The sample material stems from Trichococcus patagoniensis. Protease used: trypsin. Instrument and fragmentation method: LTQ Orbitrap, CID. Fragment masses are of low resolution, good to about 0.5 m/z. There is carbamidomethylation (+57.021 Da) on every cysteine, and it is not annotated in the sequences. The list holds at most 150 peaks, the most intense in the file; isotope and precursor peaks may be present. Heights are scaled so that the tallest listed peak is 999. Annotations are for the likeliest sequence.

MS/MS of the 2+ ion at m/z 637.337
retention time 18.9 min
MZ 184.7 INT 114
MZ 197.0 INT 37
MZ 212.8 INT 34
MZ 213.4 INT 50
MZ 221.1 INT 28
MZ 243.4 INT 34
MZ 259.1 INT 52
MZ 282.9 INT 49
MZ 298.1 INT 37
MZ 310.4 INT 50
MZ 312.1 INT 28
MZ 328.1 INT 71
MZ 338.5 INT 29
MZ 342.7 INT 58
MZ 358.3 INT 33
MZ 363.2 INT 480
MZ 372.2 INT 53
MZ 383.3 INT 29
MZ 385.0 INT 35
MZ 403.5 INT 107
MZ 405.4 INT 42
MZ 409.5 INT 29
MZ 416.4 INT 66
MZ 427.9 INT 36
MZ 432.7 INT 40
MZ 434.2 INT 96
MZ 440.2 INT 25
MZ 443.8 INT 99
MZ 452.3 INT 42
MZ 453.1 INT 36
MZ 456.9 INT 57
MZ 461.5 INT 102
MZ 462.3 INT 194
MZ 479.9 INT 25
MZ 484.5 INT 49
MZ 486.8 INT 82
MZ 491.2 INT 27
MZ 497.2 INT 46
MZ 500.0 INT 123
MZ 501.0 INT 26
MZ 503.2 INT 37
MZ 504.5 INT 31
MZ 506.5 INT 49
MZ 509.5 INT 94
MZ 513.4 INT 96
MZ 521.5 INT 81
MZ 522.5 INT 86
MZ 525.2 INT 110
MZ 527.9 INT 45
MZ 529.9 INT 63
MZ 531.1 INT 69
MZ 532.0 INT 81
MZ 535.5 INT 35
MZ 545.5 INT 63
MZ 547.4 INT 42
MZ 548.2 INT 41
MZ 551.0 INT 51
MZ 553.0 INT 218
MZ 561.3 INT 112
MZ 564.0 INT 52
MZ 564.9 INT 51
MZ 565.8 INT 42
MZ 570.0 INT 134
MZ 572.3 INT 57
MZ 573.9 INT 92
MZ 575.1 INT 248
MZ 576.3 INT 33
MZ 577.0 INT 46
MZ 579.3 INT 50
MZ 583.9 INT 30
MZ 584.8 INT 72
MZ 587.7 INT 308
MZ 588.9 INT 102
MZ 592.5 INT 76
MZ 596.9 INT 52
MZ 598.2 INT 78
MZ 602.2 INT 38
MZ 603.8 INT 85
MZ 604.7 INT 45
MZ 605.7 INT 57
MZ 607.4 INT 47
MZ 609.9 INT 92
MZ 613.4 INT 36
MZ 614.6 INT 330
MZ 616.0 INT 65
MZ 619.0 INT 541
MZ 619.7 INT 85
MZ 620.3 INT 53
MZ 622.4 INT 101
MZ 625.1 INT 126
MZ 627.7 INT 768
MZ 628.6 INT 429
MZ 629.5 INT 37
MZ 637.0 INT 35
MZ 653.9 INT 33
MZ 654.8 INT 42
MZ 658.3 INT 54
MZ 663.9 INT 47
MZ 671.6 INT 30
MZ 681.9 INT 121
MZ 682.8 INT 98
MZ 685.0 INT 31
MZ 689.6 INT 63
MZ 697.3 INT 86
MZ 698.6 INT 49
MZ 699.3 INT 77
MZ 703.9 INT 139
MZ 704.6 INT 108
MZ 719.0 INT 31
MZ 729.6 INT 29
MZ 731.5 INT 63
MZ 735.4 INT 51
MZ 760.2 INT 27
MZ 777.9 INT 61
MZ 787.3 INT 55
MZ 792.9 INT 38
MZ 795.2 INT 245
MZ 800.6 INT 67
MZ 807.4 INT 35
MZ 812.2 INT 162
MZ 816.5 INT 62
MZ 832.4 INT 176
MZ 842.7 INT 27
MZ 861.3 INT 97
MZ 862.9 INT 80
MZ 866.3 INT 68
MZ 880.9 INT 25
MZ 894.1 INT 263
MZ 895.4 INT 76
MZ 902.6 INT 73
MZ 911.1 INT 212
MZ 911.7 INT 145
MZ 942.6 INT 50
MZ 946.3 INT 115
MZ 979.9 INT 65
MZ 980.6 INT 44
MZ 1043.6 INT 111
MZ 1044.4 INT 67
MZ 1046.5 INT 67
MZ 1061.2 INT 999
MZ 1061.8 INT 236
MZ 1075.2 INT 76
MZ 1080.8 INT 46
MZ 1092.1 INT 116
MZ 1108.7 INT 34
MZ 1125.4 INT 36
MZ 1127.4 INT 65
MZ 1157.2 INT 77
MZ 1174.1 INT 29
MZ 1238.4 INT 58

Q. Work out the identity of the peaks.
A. 363.2 (y3 +SEK) | 462.3 (y4 +V) | 575.1 (y5 +I) | 832.4 (y7 +QE) | 946.3 (y8 +N) | 1061.2 (y9 +D) | 587.7 (y10^2+ +L) | 328.1 (b3 +VLD) | 570.0 (b5 +NQ) | 699.3 (b6 +E) | 812.2 (b7 +I) | 1127.4 (b10 +VSE) | 553.0 (b5-NH3) | 795.2 (b7-NH3) | 576.3 (y5 M+1)

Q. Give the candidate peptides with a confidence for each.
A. VLDNQEIVSEK
Probability: 0.99

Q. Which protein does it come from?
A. Glycosyltransferase involved in cell wall biosynthesis (C8U37_102145, A0A2T5IQE4), residues 125 to 135.